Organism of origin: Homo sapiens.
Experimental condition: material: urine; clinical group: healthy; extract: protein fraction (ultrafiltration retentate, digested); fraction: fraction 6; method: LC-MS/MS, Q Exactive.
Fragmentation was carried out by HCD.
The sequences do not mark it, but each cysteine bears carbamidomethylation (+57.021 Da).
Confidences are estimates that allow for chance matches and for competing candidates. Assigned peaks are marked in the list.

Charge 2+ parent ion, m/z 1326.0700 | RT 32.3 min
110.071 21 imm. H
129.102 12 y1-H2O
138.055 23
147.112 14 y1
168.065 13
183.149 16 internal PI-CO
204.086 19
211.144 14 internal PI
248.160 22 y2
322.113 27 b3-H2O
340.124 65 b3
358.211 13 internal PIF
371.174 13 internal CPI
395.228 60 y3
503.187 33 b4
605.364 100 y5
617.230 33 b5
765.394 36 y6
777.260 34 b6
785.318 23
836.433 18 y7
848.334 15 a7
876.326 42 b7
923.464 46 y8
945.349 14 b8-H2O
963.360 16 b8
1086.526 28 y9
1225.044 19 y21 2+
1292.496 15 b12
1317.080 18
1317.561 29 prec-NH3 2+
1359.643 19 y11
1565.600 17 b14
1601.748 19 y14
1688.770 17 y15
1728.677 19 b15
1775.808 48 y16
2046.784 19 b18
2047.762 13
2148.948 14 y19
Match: SDHYNCVSSGGQCLYSACPIFTK
Confidence in the match: 99%
Lower-ranked matches: n/a
Elemental formula: C112H167N31O38S3 | Mass error: +0.2 ppm | Cleavages seen: 17 of 22 | Taxon: Homo sapiens | Stretches of unproven order: S1-D2, G10-Q12, C13-L14, P19-I20